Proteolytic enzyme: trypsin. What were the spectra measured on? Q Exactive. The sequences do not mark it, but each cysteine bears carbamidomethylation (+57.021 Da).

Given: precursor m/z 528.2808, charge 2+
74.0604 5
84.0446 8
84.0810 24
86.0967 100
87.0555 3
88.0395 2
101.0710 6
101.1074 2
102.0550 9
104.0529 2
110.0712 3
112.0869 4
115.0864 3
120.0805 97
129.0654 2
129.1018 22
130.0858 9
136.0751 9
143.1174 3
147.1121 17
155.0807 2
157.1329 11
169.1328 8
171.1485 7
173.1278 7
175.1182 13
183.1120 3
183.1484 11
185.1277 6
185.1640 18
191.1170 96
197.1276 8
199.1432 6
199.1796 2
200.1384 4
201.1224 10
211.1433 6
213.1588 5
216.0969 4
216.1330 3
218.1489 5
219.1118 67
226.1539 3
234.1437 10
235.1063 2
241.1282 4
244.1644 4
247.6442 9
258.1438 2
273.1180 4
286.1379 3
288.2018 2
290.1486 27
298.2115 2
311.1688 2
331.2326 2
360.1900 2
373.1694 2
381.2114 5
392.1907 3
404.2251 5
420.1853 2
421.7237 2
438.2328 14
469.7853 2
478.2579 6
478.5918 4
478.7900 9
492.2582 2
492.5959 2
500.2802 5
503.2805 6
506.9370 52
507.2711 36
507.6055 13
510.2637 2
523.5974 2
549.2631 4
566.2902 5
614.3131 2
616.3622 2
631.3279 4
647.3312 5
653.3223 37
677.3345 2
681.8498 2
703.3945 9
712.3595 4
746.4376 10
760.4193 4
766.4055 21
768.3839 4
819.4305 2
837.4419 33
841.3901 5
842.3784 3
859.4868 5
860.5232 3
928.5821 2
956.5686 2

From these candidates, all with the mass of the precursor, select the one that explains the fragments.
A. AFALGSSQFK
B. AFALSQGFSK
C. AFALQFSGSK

(B)
b and y ions matched: 6 for A, 10 for B and 7 for C.

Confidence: confident, 99%
Ions assigned: immonium Q-NH3 84.04; immonium K-NH3 84.08; immonium L/I 86.10; immonium Q 101.07; immonium K 101.11; immonium F 120.08; y1-H2O 129.10; y1-NH3 130.09; y1 147.11; int AL-CO 157.13; int LS-CO 173.13; int LS-H2O 183.11; int AL 185.13; a2 191.12; int LS 201.12; int SQ 216.10; y2-H2O 216.13; b2 219.11; y2 234.14; int FS 235.11; int SQG 273.12; b3 290.15; y3 381.21; int SQGF 420.19; y4 438.23; y5-NH3 549.26; y5 566.29; y6 653.32; y7 766.41; y8-H2O 819.43; y8 837.44